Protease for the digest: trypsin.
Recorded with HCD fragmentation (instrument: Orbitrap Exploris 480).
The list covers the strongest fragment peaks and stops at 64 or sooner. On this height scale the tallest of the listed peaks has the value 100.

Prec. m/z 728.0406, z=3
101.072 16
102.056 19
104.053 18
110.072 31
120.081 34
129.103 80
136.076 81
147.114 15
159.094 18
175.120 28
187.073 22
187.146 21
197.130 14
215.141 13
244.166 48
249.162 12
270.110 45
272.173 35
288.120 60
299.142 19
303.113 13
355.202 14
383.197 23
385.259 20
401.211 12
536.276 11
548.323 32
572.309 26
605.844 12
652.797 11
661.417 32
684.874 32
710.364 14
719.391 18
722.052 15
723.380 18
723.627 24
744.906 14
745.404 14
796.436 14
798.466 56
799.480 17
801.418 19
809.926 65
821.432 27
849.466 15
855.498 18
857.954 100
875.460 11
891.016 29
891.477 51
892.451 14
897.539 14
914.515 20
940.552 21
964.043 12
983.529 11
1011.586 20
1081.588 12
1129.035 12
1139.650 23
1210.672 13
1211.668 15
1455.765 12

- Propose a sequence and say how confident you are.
  ADTLYYSGTAQNVHLYIPR, 0.99

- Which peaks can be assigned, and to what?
  136.076  imm. Y
809.926  y14++
288.120  b3+
798.466  y6+
270.110  b3-H2O+
272.173  y2+
548.323  y4+
661.417  y5+
684.874  y12++
110.072  imm. H
175.120  y1+
383.197  b4-H2O+
1139.650  y9+
187.073  b2+
187.146  int. TL-CO
1011.586  y8+
385.259  y3+
801.418  y14-NH3++
719.391  y13-H2O++
101.072  imm. Q
1211.668  y10+ M+1
897.539  y7+
197.130  int. TL-H2O
215.141  int. TL
1210.672  y10+
401.211  b4+
1455.765  y13+
605.844  y10++